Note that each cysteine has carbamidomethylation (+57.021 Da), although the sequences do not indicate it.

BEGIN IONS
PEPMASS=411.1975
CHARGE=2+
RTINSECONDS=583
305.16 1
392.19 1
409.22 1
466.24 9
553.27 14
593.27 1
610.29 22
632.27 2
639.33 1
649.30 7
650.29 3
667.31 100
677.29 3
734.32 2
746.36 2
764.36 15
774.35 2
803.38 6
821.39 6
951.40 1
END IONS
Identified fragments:
667.31,y7
610.29,y6
764.36,y8
553.27,y5
466.24,y4
649.30,y7-H2O
650.29,y7-NH3
746.36,y8-H2O
409.22,y3
593.27,y6-NH3
392.19,y3-NH3
305.16,y2-NH3
Candidate sequences:
  GPGGSGSFR (0.99)
PTMs: none | Chemical formula: C34H52N12O12 | Calculated monoisotopic mass: 820.3828 Da | Precursor error: -2.8 ppm | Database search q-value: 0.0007 | From protein: Alpha-internexin (Ina, P46660) | Organism: Mus musculus | Peptide ends: one end was not made by the enzyme | Order not fixed by the main ion series: S7-R9

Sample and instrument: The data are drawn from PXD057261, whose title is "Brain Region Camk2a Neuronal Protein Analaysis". The sample comes from Mus musculus. Conditions of this sample: extract: BONCAT-labelled protein enrichment (DBCO beads). Proteins were proteolysed with trypsin. Run on timsTOF Pro.